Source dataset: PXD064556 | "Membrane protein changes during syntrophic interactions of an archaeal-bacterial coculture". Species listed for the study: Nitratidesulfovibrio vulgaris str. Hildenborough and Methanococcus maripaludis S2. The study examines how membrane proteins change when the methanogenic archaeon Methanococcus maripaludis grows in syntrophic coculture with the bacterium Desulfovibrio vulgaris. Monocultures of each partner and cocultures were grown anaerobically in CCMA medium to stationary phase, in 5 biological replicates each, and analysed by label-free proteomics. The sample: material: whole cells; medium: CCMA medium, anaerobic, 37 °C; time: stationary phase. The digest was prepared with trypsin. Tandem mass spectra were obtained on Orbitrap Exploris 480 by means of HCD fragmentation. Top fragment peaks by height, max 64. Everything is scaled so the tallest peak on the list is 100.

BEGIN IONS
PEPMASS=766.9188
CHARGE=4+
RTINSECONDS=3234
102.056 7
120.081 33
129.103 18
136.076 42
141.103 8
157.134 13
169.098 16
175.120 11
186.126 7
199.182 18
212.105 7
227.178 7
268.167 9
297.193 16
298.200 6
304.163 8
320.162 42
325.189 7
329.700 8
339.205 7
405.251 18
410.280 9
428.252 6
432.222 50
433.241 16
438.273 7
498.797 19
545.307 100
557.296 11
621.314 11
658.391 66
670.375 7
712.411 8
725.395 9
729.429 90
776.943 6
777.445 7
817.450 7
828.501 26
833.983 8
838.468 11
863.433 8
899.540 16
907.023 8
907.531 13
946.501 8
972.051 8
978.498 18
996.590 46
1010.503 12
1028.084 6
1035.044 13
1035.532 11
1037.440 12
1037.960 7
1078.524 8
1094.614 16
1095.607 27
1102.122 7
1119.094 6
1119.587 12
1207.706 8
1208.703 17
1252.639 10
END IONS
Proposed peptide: VGYISTGGGAFLEFLEGKELPAVAILQER [99%]
PTMs: none | Formula: C141H222N34O42 | Theoretical neutral mass: 3063.6281 Da | Protein match: Phosphoglycerate kinase (pgk, P62412) | Position in protein: 361-389 | Measured neutral mass: 3063.646 Da | Order not fixed by the main ion series: V1-Y3, S5-G8, G9-A10, L12-E13, F14-L15, G17-E19
Peak annotations: imm(E) = 102.056, imm(F) = 120.081, a2 = 129.103, imm(Y) = 136.076, internal PA-CO = 141.103, internal PA = 169.098, y1 = 175.120, internal GK = 186.126, internal IL-CO = 199.182, internal IL = 227.178, internal PAV = 268.167, y2 = 304.163, b3 = 320.162, y5++ = 329.700, internal PAVA = 339.205, a4 = 405.251, internal LEGK = 428.252, y3 = 432.222, b4 = 433.241, y9++ = 498.797, y4 = 545.307, y5 = 658.391, y13++ = 712.411, y6 = 729.429, y14++ = 776.943, y21+++ = 777.445, y7 = 828.501, b10 = 863.433, y8 = 899.540, y16++ = 907.023, y16++ isotope = 907.531, b19++ = 978.498, y9 = 996.590, b11 = 1010.503, y18++ = 1028.084, b20++ = 1035.044, b22++ = 1119.094, b22++ isotope = 1119.587, b13 = 1252.639